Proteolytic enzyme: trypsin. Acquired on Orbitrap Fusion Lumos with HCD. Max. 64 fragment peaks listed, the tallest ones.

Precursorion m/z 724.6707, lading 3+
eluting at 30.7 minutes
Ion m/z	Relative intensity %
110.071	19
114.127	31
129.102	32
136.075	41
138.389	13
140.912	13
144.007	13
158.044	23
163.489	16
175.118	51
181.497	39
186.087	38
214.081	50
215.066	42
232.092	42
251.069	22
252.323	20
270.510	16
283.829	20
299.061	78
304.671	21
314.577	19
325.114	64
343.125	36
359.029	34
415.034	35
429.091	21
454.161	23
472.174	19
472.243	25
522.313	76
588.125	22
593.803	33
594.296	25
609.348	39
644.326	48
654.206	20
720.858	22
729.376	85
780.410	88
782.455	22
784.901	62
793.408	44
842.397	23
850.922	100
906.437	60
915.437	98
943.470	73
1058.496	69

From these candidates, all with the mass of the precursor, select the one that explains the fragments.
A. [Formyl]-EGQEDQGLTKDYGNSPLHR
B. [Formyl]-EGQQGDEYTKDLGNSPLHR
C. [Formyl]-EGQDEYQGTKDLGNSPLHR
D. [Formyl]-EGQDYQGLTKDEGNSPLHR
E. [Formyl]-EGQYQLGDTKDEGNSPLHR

[Formyl]-EGQEDQGLTKDYGNSPLHR (A). The matched b and y ions number 17 for A, 8 for B, 9 for C, 8 for D and 8 for E.

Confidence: 0.85
Ions assigned: 850.922: y15^2 | 915.437: y16^2 | 780.410: y7 | 729.376: y13^2 | 522.313: y4 | 943.470: y8 | 1058.496: y9 | 325.114: b3-H2O | 784.901: y14-NH3^2 | 906.437: y16-H2O^2 | 175.118: y1 | 644.326: y11^2 | 793.408: y14^2 | 215.066: b2 | 136.075: immonium Y | 609.348: y5 | 186.087: internal-GQ | 343.125: b3 | 593.803: y10^2 | 472.243: y8^2 | 454.161: b4-H2O | 158.044: b1 | 842.397: y15-NH3^2 | 720.858: y13-NH3^2 | 472.174: b4 | 110.071: immonium H